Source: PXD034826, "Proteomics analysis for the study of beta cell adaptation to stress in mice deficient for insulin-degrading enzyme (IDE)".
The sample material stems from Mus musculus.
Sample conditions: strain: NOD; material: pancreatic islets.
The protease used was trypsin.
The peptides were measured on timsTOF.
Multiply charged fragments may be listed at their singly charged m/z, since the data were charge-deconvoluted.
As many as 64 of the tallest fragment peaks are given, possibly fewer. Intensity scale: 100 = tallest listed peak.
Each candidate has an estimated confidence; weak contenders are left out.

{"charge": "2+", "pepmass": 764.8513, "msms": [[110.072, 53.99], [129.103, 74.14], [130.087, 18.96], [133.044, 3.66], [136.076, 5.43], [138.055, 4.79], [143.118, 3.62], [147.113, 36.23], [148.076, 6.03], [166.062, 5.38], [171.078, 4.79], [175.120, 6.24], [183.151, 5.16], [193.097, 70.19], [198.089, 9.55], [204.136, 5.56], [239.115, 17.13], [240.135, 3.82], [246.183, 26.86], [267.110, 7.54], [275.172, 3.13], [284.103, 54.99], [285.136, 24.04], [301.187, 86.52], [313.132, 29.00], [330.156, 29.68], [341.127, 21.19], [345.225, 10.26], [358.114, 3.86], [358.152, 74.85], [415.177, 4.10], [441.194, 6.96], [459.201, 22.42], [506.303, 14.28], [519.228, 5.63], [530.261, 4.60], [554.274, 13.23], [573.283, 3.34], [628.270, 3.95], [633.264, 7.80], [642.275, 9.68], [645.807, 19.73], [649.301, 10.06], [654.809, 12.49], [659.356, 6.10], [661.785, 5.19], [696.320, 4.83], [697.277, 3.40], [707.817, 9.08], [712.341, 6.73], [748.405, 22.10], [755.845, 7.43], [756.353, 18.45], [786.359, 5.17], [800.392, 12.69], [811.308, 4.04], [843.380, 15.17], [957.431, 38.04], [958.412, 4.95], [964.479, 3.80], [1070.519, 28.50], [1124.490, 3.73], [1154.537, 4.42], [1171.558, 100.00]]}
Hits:
  (+57.02)-YHTINGHNC(+57.02)EVK	65%
  YH(+57.02)TINGHNC(+57.02)EVK	15%
Positional isomers that this scan does not fully resolve.
Peak assignments (best match): 147.113 (y1); 246.183 (y2); 649.301 (y5); 786.359 (y6); 843.380 (y7); 957.431 (y8); 1070.519 (y9); 1171.558 (y10); 654.809 (y11^2+); 358.152 (b2); 459.201 (b3); 642.275 (b10^2+); 129.103 (y1-H2O); 130.087 (y1-NH3); 1154.537 (y10-NH3); 645.807 (y11-H2O^2+); 441.194 (b3-H2O); 554.274 (b4-H2O); 633.264 (b10-H2O^2+); 193.097 (a1); 330.156 (a2); 755.845 (precursor-H2O^2+); 756.353 (precursor-NH3^2+); 239.115 (int. HT); 110.072 (H immonium); 133.044 (C(cam) immonium); 136.076 (Y immonium)